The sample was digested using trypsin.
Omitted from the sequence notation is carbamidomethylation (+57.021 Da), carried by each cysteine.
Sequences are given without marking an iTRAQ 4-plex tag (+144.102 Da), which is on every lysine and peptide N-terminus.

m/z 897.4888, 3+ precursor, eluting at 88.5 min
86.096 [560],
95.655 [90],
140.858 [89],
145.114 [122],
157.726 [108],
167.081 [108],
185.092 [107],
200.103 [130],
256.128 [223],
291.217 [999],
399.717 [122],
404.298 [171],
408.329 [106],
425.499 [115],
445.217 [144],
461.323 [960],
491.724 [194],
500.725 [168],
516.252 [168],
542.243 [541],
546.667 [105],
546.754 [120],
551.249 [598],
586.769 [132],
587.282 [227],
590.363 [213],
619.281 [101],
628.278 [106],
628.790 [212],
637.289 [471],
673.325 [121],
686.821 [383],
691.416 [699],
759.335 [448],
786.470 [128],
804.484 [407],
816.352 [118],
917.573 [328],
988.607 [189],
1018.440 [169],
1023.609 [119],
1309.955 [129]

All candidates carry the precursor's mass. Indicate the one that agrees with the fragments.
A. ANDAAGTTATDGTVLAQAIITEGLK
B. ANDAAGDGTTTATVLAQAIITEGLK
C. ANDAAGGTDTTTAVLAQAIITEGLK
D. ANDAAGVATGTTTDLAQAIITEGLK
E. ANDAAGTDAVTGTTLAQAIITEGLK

B; ANDAAGDGTTTATVLAQAIITEGLK. Ion types: b and y; matched: 11 for A, 15 for B, 13 for C, 11 for D and 11 for E.

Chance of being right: 99%
Identified fragments: 86.096 -> L/I immonium | 200.103 -> internal AQ | 291.217 -> y1 | 404.298 -> y2 | 445.217 -> b3 | 461.323 -> y3 | 516.252 -> b4 | 587.282 -> b5 | 590.363 -> y4 | 691.416 -> y5 | 759.335 -> b7 | 786.470 -> y14(2+) | 804.484 -> y6 | 816.352 -> b8 | 917.573 -> y7 | 988.607 -> y8 | 1018.440 -> b10